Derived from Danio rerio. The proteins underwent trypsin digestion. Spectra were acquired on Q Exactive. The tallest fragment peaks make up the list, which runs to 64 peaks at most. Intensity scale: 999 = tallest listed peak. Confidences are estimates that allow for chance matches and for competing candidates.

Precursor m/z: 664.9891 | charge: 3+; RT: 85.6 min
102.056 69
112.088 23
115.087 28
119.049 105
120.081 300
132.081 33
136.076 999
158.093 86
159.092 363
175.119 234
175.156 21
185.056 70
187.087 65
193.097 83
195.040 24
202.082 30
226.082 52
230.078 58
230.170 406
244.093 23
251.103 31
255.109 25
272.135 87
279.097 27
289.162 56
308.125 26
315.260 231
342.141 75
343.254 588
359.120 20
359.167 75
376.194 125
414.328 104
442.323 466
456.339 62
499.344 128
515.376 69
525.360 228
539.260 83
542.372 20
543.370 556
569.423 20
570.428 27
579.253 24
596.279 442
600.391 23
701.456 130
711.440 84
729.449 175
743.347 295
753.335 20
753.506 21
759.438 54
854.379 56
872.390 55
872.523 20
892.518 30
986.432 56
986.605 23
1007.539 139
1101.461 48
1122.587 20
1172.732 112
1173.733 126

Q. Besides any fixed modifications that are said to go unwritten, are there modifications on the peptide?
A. Yes - a TMT 6/10/11-plex tag on the N-terminus.

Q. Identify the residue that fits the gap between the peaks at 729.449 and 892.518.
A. For a gap of 163.069, the match is tyrosine (Y), with residue mass 163.063.

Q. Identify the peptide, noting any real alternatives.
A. (tmt)-LVTWYDNEFGYSNR (99%)

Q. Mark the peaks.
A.
136.076 → Y immonium
343.254 → b1+
543.370 → b3+
442.323 → b2+
596.279 → y5+
230.170 → cleaved tag
159.092 → W immonium
120.081 → F immonium
743.347 → y6+
175.119 → y1+
315.260 → a1+
525.360 → b3-H2O+
729.449 → b4+
1007.539 → b6+
701.456 → a4+
376.194 → y3+
414.328 → a2+
272.135 → y2-NH3+
158.093 → y1-NH3+
711.440 → b4-H2O+
539.260 → y4+
359.167 → y3-NH3+
515.376 → a3+
102.056 → E immonium
230.078 → internal DN
854.379 → y7-H2O+
986.432 → y8+
289.162 → y2+
872.390 → y7+
226.082 → internal NE-H2O
1101.461 → y9+
251.103 → internal YS
202.082 → internal SN
892.518 → b5+
279.097 → internal YD
308.125 → internal GYS
579.253 → y5-NH3+
244.093 → internal NE
112.088 → R-NH3 immonium
359.120 → internal DNE

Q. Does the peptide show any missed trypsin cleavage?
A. The peptide contains none.

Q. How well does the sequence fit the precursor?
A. With a calculated m/z of 664.9933, the error comes to -6.3 ppm.

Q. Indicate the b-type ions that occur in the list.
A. b1, b2, b3, b4, b5 and b6.

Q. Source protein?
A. Glyceraldehyde-3-phosphate dehydrogenase (gapdh, Q5XJ10), residues 308 to 321.